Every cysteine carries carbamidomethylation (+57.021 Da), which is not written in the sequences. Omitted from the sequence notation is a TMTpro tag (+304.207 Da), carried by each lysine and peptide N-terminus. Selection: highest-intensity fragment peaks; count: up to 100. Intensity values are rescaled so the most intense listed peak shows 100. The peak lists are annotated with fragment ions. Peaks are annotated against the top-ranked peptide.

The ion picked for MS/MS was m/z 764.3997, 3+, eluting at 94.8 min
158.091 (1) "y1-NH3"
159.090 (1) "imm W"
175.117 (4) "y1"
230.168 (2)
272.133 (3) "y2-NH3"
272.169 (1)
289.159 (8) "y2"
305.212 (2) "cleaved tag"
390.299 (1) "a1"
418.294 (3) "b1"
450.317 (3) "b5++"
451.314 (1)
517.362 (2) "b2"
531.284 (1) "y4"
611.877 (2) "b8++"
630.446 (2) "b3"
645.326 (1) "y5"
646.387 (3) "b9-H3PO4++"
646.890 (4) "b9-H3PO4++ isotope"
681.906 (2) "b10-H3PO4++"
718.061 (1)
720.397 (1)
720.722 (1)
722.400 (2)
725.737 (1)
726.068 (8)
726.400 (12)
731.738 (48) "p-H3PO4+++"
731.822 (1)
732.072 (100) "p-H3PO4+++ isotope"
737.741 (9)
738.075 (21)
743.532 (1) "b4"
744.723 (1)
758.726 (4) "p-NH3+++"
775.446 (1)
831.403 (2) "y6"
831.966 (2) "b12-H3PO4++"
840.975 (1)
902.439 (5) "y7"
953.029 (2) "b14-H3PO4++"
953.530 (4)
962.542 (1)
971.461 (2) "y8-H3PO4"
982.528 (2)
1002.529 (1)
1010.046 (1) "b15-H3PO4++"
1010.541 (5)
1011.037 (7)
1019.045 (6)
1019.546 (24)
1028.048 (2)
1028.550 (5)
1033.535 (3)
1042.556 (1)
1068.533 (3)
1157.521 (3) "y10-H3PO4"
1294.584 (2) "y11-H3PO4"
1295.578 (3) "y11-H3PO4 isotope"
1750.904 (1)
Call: LVLIRHGES[Phospho]AWNLENR
ID confidence: 99%
PTMs: phosphorylation on S9; Formula: C92[13C]7H161N28[15N]2O30P; Calculated mass: 2290.1908 Da; Matched intensity: 62%; Bonds covered: 12 of 15; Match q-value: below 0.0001; Taxon: Homo sapiens; Measured neutral mass: 2290.177 Da

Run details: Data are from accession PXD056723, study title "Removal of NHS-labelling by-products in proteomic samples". Species listed for the study: Homo sapiens and Bos taurus. Conditions of this sample: strain: Expi293; material: cell line tryptic peptides; treatment: pooled quench conditions; extract: phosphopeptide enriched (Zr IMAC); pooled channels: Tris, hydroxylamine, methylamine quench. Digestion enzyme: trypsin. The measurements used Orbitrap Ascend as the mass spectrometer and HCD for fragmentation.